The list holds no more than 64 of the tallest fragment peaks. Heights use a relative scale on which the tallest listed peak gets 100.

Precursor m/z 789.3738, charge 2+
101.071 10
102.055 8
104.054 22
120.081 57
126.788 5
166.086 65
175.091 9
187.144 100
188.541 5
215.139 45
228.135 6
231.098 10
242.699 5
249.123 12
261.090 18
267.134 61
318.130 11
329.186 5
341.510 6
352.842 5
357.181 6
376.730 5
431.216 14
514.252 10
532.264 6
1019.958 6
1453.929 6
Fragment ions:
* 166.086 = y1
* 267.134 = y2
* 215.139 = b2
* 431.216 = b4
* 532.264 = b5
* 249.123 = y2-H2O
* 514.252 = b5-H2O
* 187.144 = a2
* 231.098 = internal-ET
* 261.090 = internal-ME
* 318.130 = internal-TDT
* 102.055 = E immonium
* 104.054 = M immonium
* 120.081 = F immonium
Proposed sequence: TITDTLFSTAMETF (90%)
Chemical formula: C70H108N14O25S | Precursor error: -0.0 ppm | Share of listed intensity explained: 85% | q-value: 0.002 | Source protein: DNA gyrase subunit B (gyrB, P05652) | Taxon: Bacillus subtilis | Precursor neutral mass: 1576.733 Da | Peptide ends: one end was not made by the enzyme | Residues whose order the peaks leave open: T1-I2, T3-D4, L6-E12

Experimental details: Organism of origin: Bacillus subtilis subsp. subtilis str. 168. The sample: strain: 168. Proteolysis was carried out with trypsin. Instrument | Q Exactive.